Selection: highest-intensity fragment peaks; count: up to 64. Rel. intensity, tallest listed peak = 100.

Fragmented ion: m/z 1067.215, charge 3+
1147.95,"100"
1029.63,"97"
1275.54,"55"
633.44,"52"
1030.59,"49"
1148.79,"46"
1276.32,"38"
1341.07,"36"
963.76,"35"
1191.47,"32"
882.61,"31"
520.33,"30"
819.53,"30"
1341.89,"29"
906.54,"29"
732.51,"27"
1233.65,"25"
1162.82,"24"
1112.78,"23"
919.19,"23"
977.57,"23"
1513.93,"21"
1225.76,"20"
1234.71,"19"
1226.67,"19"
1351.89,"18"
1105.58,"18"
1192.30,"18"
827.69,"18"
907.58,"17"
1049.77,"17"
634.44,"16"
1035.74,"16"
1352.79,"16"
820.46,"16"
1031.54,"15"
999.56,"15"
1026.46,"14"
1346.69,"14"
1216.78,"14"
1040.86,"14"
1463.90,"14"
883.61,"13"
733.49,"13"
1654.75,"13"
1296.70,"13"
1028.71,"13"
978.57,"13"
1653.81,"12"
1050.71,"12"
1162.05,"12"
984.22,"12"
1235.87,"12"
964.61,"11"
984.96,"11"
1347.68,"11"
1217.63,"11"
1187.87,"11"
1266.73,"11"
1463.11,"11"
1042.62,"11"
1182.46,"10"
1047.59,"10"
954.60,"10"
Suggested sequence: [TMTpro]-DYDALFPVAEDISLLQQASSVLDETR (0.99)
Monoisotopic mass: 3198.6257 Da | Matched intensity: 59% | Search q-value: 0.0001 | From protein: Activating signal cointegrator 1 complex subunit 2 (ASCC2, Q9H1I8) | Order not shown by the fragments: D1-L5, P7-V8, E10-I12, S13-L14, D23-E24, T25-R26
Ions assigned: [(520.33, "y(4)"), (633.44, "y(5)"), (732.51, "y(6)"), (819.53, "y(7)"), (906.54, "y(8)"), (977.57, "y(9)"), (1105.58, "y(10)"), (1233.65, "y(11)"), (1346.69, "y(12)"), (882.61, "b(5)"), (1029.63, "b(6)"), (1225.76, "b(8)"), (1296.70, "b(9)"), (1653.81, "b(12)"), (984.22, "b(15)^2"), (1147.95, "b(18)^2"), (1191.47, "b(19)^2"), (1341.07, "b(22)^2"), (1463.11, "b(24)^2"), (1275.54, "b(21)-H2O^2"), (634.44, "y(5) iso1"), (733.49, "y(6) iso1"), (820.46, "y(7) iso1"), (883.61, "b(5) iso1"), (907.58, "y(8) iso1"), (978.57, "y(9) iso1"), (1030.59, "b(6) iso1"), (1226.67, "b(8) iso1"), (1347.68, "y(12) iso1"), (1654.75, "b(12) iso1")]

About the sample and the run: The origin of the sample is Homo sapiens. Sample conditions: strain: HEK293T; material: cultured cells; extract: AHA-labelled newly synthesized proteins, streptavidin enrichment. Protein cleavage by trypsin. Fragment spectra were generated by CID and measured on Orbitrap Fusion Lumos. The fragment scans are low resolution (about ±0.5 m/z).